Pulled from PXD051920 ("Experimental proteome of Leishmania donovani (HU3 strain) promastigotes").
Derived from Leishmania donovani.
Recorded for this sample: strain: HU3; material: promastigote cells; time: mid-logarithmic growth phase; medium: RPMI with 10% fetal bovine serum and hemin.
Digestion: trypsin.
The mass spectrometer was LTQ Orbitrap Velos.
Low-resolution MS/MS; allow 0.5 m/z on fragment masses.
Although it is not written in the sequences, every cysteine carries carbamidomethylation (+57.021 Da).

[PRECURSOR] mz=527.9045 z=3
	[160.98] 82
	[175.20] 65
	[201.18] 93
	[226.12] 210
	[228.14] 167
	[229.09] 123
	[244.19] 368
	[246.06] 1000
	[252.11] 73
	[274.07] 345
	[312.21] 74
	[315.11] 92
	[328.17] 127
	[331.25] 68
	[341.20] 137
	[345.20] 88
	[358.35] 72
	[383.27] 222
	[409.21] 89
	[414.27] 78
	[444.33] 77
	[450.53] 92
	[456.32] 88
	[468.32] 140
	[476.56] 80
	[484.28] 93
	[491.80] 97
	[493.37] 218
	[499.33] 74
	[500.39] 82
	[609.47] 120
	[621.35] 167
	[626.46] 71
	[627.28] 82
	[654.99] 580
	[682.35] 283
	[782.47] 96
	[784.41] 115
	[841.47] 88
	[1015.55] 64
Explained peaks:
y1 +R: 175.20
y2 +A: 246.06
y3 +H: 383.27
y6 +GIE: 682.35
y11++: 654.99
b2 +CI: 274.07
b3 +A: 345.20
b7++: 450.53
y2-H2O or y6+++: 228.14
Top candidate: CIAECEHGIEHAR - almost certain
PTMs: only the fixed ones
Calculated mass: 1580.6824 Da
Bond coverage: 6 of 12
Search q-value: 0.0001
Protein match: Stress-induced protein 1 (CGC20_22930, Q4JHN0)
Position in protein: 276-288
Organism: Leishmania donovani
Precursor neutral mass: 1580.692 Da
Residues whose order the peaks leave open: C1-I2, E4-H7, G8-E10